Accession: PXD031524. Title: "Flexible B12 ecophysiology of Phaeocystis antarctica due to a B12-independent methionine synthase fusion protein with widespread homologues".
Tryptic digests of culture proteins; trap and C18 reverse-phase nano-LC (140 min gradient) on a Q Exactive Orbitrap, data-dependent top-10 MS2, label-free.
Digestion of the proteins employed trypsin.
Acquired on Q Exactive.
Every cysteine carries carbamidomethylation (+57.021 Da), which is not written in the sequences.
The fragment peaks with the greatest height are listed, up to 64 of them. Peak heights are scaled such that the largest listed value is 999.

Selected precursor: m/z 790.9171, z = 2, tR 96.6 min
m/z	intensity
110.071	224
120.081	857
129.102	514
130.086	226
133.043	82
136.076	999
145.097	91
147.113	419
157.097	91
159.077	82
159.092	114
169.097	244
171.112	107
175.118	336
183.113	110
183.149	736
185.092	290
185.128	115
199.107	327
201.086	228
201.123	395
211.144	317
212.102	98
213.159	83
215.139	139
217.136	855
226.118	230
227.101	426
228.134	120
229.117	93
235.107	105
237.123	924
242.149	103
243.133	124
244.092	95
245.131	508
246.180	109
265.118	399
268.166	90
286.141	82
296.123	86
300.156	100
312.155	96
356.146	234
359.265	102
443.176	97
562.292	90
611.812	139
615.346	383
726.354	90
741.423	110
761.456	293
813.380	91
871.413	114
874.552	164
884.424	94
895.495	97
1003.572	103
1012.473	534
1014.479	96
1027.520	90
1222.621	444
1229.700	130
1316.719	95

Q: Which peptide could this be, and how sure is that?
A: TYSPEEISAMILVK, secure

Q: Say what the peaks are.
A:
y1-H2O	129.102
y1-NH3	130.086
immonium Y	136.076
y1	147.113
a2	237.123
y2	246.180
b2	265.118
internal-PEE	356.146
y3	359.265
internal-SPEE	443.176
y11++	615.346
y7	761.456
y8	874.552
y9	1003.572
y11	1229.700
y12	1316.719

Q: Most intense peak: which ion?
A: Identity of m/z 136.076: immonium Y - the immonium ion of tyrosine.